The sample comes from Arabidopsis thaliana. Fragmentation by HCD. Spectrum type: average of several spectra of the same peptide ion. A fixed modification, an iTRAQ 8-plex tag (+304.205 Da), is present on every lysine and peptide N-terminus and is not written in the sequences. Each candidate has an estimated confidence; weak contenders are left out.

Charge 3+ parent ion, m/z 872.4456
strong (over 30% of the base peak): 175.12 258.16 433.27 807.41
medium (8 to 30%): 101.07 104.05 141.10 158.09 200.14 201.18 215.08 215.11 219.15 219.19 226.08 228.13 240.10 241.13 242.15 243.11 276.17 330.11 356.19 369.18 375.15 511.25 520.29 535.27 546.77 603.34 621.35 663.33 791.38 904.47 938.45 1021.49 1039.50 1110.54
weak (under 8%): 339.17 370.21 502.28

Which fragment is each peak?
y1 (175.12); y2 (276.17); y4 (535.27); y5 (663.33); y6 (791.38); y7 (904.47); b1 (433.27); b3 (621.35); b5 (807.41); b6 (938.45); b7 (1039.50); b8 (1110.54); y1-NH3 (158.09); y2-H2O (258.16); b3-H2O (603.34); b7-H2O (1021.49); int(VQ-CO) (200.14); int(QN-CO) (215.11); int(VQ) (228.13); int(LQ) (242.15); int(QN) (243.11); int(QNL) (356.19); int(LQQ) (370.21); int(STAD) (375.15); imm Q (101.07); imm M (104.05)

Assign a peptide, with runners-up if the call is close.
QSTADMTAFVQNLLQQMQTR
ID confidence: 99%
Close rivals: nothing close

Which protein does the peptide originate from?
Heat shock factor-binding protein (HSBP, Q8GW48), residues 11 to 30.

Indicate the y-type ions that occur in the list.
y1, y2, y4, y5, y6 and y7.

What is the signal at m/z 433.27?
The identity of the m/z 433.27 peak is b1: the first residue (Q), charge 1+.

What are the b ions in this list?
b1, b3, b5, b6, b7 and b8.